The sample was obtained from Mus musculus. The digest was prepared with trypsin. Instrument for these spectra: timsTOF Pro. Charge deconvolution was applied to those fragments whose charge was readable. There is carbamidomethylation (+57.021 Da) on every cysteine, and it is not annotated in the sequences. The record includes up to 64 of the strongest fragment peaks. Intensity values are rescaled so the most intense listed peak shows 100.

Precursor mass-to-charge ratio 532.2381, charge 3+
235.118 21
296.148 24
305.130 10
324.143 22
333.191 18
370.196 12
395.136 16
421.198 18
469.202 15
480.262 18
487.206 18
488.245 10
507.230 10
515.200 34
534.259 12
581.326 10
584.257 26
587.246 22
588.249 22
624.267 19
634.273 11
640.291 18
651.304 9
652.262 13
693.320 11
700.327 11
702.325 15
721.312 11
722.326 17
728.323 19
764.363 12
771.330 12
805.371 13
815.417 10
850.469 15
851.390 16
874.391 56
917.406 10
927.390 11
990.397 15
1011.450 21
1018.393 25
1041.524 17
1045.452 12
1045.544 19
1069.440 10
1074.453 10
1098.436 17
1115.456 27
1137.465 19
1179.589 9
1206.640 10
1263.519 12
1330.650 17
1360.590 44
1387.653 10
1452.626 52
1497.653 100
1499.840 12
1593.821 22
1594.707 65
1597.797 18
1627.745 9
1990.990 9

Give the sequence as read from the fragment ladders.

The precursor at m/z 532.2381, charge 3+, has a neutral mass of 1593.692 Da.

Start at 19.018 (water plus a proton) and follow the y series from the C-terminus:
y2 333.191: +314.173 = possibly K + W (order not shown)
y3 480.262: +147.071 = F
y4 640.291: +160.029 = C(+57.02)
y6 874.391: +234.100 = possibly A + Y, or F + S, or H + P (order not shown)
y7 1011.450: +137.059 = H
y9 1360.590: +349.140 = possibly W + Y (order not shown)
y10 1497.653: +137.063 = H
Between the last y ion and the whole peptide (MH+): 97.05 = P

b-ion ladder, read starting at the N-terminus, from a single proton (1.007):
b2 235.118: +234.111 = possibly A + Y, or F + S, or H + P (order not shown)
b3 421.198: +186.080 = W
b4 584.257: +163.059 = Y
b5 721.312: +137.055 = H
b? 1115.456: +394.144 = an unread stretch
(MH+ - H2O) less the final b ion: 461.23 = an unread stretch

Putting the steps together: PHWYH[gap 234.100]CF[gap 314.173]. This is not a full sequence.

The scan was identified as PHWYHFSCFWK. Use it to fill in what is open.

FS weighs 234.100, for the gap of 234.100.
WK weighs 314.174, for the gap of 314.173.
Peptide mass: 1593.698 Da (calculated).

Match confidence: very high, 99%
Labelled peaks: y10 = 1497.653, precursor = 1594.707, y6 = 874.391, y9 = 1360.590, b8 = 1115.456, b4 = 584.257, b2 = 235.118, y7 = 1011.450, internal HWYH = 624.267, internal HWY = 487.206, y3 = 480.262, y4 = 640.291, b3 = 421.198, y2 = 333.191, internal FSC = 395.136, b7-H2O++ = 469.202, b5 = 721.312, internal WYHF = 634.273, a5 = 693.320